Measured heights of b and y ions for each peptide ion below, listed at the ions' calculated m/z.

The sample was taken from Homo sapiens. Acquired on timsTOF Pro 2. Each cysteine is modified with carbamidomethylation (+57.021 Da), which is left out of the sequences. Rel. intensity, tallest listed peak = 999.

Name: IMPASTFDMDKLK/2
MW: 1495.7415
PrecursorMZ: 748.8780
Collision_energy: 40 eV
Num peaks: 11
388.292 370 y3
413.222 579 b4
503.319 929 y4
634.359 350 y5
748.370 535 b7
749.386 999 y6
896.455 445 y7
994.437 669 b9
997.502 435 y8
1084.534 789 y9
1252.624 395 y11

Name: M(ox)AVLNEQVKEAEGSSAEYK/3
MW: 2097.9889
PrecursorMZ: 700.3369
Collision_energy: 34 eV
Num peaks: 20
310.176 438 y2
318.148 548 b3
431.232 482 b4
439.219 491 y3
471.214 495 y9++
599.783 999 y11++
649.317 776 y12++
674.318 500 b6
708.345 96 b13++
713.346 605 y13++
741.341 434 y7
777.868 434 y14++
802.376 495 b7
834.889 482 y15++
891.431 999 y16++
901.445 355 b8
941.421 307 y9
976.484 350 y18++
1070.464 158 y10
1198.559 280 y11

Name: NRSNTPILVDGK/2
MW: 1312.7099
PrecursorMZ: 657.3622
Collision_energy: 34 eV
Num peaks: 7
472.226 702 b4
573.274 586 b5
741.451 690 y7
783.411 696 b7
896.495 464 b8
995.563 999 b9
1110.590 979 b10

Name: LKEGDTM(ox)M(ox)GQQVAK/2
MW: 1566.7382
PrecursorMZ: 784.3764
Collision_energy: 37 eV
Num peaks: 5
543.277 725 b5
791.360 619 b7
938.396 999 b8
1025.475 884 y9
1251.534 681 b11

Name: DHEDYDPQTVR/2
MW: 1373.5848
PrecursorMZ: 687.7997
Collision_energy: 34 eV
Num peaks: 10
253.093 923 b2
382.136 999 b3
600.346 799 y5
660.226 54 b5
715.373 756 y6
775.253 869 b6
872.306 961 b7
878.437 519 y7
993.464 697 y8
1122.506 691 y9

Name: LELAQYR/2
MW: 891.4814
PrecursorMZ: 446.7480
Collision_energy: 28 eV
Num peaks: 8
243.134 98 b2
338.182 77 y2
356.218 55 b3
427.255 47 b4
466.241 160 y3
537.278 506 y4
650.362 999 y5
779.405 434 y6

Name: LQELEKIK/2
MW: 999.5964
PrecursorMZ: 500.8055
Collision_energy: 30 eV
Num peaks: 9
260.197 698 y2
388.292 431 y3
517.334 495 y4
613.319 500 b5
630.419 999 y5
741.414 190 b6
759.461 405 y6
854.498 241 b7
887.520 323 y7

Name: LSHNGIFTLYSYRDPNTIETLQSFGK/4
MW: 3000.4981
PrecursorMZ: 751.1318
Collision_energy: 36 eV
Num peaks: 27
338.182 511 b3
438.235 456 y4
492.269 408 b9++
509.247 151 b5
566.293 523 y5
573.801 547 b10++
619.325 488 y11++
622.331 305 b6
679.377 385 y6
769.399 539 b7
780.425 432 y7
834.412 412 b14++
870.447 412 b8
884.947 369 y15++
909.468 385 y8
928.463 385 y16++
939.960 559 b16++
983.531 563 b9
990.484 999 b17++
1009.995 500 y17++
1022.552 424 y9
1047.026 373 b18++
1111.547 416 b19++
1123.599 448 y10
1146.594 329 b10
1162.071 480 b20++
1334.695 48 y12

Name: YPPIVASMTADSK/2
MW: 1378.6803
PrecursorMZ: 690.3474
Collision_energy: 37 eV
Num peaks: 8
358.176 634 b3
570.329 999 b5
739.329 819 y7
810.366 344 y8
859.438 629 b8
909.435 391 y9
1022.519 418 y10
1119.571 470 y11

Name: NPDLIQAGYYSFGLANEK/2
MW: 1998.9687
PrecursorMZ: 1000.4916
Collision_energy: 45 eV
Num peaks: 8
681.357 999 b6
752.394 634 b7
865.441 669 y8
972.479 487 b9
1222.574 617 b11
1319.627 695 y12
1447.685 417 y13
1560.769 643 y14

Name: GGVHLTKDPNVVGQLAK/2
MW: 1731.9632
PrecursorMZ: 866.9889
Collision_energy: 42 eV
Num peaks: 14
351.178 744 b4
459.293 656 y4
464.262 897 b5
565.309 620 b6
615.382 999 y6
693.404 481 b7
714.451 539 y7
808.431 722 b8
925.547 175 y9
1019.527 620 b10
1040.573 897 y10
1168.668 620 y11
1269.716 984 y12
1515.828 365 b15

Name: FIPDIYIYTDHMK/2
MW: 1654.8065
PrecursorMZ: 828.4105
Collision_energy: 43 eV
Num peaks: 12
261.160 618 b2
415.212 999 y3
530.239 562 y4
586.324 903 b5
631.287 708 y5
794.350 432 y6
907.434 642 y7
1070.498 236 y8
1126.582 507 b9
1183.582 256 y9
1298.609 452 y10
1395.661 572 y11